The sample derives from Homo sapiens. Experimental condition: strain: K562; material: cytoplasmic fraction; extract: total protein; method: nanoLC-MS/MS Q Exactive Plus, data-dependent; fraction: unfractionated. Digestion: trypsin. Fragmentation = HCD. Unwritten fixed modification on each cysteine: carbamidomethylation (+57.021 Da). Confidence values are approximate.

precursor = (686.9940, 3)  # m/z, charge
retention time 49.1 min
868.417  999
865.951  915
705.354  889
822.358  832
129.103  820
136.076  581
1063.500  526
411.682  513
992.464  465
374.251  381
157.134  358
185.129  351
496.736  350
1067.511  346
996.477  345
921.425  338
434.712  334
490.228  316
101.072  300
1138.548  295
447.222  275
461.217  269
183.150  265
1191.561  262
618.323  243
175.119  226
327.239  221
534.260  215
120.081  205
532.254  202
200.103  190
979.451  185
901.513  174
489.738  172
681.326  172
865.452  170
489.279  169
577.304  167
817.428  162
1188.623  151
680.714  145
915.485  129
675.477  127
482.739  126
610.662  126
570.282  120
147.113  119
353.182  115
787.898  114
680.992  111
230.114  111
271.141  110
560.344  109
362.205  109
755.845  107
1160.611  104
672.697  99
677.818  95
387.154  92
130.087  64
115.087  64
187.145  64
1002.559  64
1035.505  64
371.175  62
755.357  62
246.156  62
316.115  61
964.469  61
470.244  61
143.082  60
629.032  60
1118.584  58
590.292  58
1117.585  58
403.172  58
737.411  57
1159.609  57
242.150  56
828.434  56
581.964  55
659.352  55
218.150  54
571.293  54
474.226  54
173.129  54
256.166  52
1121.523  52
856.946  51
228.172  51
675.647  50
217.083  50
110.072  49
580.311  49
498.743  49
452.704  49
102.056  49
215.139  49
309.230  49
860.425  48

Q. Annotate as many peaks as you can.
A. 175.119 [y1] | 246.156 [y2] | 374.251 [y3] | 489.279 [y4] | 618.323 [y5] | 705.354 [y6] | 353.182 [y6++] | 868.417 [y7] | 434.712 [y7++] | 996.477 [y8] | 498.743 [y8++] | 1067.511 [y9] | 534.260 [y9++] | 1138.548 [y10] | 822.358 [b7] | 411.682 [b7++] | 921.425 [b8] | 461.217 [b8++] | 992.464 [b9] | 496.736 [b9++] | 1063.500 [b10] | 532.254 [b10++] | 1191.561 [b11] | 677.818 [b12++] | 979.451 [y8-NH3] | 489.738 [y8-H2O++] | 490.228 [y8-NH3++] | 1121.523 [y10-NH3] | 403.172 [b7-NH3++] | 452.704 [b8-NH3++] | 964.469 [a9] | 1035.505 [a10] | 680.992 [p-H2O+++] | 115.087 [int(AA-CO)] | 143.082 [int(AA)] | 200.103 [int(AQ)] | 217.083 [int(SE)] | 242.150 [int(VAA)] | 271.141 [int(AAQ)] | 101.072 [imm. Q] | 102.056 [imm. E] | 120.081 [imm. F] | 136.076 [imm. Y] | 681.326 [p-H2O+++ M+1]

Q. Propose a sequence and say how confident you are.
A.
1) SGMRFNEVAAQYSEDKAR: very high

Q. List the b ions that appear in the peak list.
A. b7, b8, b9, b10, b11 and b12.

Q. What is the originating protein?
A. Peptidyl-prolyl cis-trans isomerase NIMA-interacting 4 (PIN4, Q9Y237), residues 60 to 77.

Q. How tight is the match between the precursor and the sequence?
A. The deviation from the calculated m/z of 686.9936 is +0.6 ppm.